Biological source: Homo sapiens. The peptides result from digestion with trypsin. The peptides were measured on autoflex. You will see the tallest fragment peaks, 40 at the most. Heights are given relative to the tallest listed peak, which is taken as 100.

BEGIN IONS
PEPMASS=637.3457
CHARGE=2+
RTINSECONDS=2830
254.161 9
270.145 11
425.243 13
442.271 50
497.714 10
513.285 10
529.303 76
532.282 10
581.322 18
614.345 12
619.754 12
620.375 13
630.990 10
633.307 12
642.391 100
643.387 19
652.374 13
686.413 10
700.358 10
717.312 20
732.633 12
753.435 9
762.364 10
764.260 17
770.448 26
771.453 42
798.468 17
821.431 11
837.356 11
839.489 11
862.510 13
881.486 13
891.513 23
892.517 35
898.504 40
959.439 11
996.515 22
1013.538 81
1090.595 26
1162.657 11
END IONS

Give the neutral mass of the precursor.
1272.677 Da = 2 × (m/z − 1.00728).

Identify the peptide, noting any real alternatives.
LFDQQLSPGLR, secure

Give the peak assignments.
y4-NH3+ 425.243, y4+ 442.271, y5+ 529.303, y6+ 642.391, y7-NH3+ 753.435, y7+ 770.448, y8-NH3+ 881.486, y8+ 898.504, y9-NH3+ 996.515, y9+ 1013.538

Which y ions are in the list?
y4, y5, y6, y7, y8 and y9.

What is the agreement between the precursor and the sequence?
m/z calculated: 637.3486. Resulting error: -4.5 ppm.